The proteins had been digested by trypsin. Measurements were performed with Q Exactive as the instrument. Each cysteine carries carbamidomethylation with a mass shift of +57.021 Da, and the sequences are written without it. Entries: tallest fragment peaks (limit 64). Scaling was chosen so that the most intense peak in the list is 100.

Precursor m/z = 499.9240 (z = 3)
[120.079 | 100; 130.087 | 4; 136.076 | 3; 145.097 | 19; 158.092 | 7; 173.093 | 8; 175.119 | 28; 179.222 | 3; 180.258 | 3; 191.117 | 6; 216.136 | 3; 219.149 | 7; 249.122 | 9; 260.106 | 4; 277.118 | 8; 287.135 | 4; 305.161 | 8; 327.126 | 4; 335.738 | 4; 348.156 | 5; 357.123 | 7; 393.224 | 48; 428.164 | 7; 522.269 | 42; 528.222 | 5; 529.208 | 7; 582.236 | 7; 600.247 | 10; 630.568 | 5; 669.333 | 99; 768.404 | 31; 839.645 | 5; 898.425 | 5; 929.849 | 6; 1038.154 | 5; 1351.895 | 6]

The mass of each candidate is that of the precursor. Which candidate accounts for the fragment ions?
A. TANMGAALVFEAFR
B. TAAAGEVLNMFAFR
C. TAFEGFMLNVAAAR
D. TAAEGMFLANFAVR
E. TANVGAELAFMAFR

Candidate A, TANMGAALVFEAFR. b and y ions that find a matching peak: 7 for A, 3 for B, 2 for C, 2 for D and 4 for E.

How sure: high
Identified fragments: y1 +R 175.119, y3 +AF 393.224, y4 +E 522.269, y5 +F 669.333, y6 +V 768.404, b2 +TA 173.093, b3 +N 287.135, y1-NH3 158.092, y2-NH3 305.161, b6-H2O 528.222, b6-NH3 529.208, b7-NH3 600.247, a2 145.097, internal FE-CO 249.122, internal MGA 260.106, internal FE 277.118, internal FEA 348.156, F immonium 120.079